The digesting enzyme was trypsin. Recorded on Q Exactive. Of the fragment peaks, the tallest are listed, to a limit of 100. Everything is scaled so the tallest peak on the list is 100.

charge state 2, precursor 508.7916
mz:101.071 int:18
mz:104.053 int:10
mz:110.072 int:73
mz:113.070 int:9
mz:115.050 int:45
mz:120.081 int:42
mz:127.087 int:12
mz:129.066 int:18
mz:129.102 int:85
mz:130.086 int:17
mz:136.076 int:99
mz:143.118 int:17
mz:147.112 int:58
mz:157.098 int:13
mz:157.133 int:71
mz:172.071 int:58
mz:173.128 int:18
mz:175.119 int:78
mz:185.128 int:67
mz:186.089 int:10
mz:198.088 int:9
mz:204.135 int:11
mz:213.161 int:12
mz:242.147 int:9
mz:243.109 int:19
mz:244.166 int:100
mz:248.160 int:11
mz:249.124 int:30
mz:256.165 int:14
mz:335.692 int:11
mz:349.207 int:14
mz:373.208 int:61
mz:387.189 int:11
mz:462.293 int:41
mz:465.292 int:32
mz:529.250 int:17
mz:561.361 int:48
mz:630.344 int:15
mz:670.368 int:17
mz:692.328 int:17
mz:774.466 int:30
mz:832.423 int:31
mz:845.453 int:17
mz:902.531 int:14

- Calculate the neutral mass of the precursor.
  Applying (m/z − 1.00728) × 2 yields 1015.569 Da.

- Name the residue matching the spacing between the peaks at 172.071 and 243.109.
  Observed 71.038, residue mass 71.037, matched to alanine (A).

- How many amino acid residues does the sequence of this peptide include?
  Peptide length = 10 residues.

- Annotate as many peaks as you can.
  115.050	b1
129.102	y1-H2O
130.086	y1-NH3
147.112	y1
172.071	b2
243.109	b3
248.160	y2
349.207	y3
462.293	y4
561.361	y5
774.466	y7
902.531	y9

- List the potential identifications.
  1) [Carbamyl]-AGANVVLTTK	probable

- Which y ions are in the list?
  y1, y2, y3, y4, y5, y7 and y9.

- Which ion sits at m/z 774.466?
  The signal at m/z 774.466 corresponds to y7, namely the last 7 residues (NVVLTTK), charge 1+.